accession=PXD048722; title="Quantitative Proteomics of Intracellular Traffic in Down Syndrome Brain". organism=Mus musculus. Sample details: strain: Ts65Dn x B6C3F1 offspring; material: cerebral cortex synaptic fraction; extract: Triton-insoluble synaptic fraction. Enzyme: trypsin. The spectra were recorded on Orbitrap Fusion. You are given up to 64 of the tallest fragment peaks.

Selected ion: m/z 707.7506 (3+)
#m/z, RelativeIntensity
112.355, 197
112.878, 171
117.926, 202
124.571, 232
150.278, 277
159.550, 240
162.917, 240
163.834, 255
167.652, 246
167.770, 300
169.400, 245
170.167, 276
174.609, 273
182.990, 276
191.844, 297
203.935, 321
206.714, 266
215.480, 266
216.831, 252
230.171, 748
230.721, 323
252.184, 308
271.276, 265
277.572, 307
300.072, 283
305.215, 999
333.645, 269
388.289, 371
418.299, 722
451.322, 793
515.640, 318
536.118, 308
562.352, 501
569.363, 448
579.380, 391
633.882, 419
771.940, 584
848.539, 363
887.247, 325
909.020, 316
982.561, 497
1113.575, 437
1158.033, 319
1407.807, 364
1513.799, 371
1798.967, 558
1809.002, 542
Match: (tmtpro)-ISK(tmtpro)AEEEFQK(tmtpro)
Estimated confidence: 99%
Lower-ranked matches: none in contention
Molecular formula: C77[13C]21H160N16[15N]6O28
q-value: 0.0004
Neutral mass: 2120.230 Da
Order taken from the database: S2-A4, E7-F8
Ions assigned: 451.322 (y1 +K(tmtpro)); 579.380 (y2 +Q); 1113.575 (y6); 418.299 (b1 +(tmtpro)-I); 569.363 (b5^2+); 633.882 (b6^2+ +E); 771.940 (b8^2+ +EF); 562.352 (y2-NH3); 305.215 (whole tag)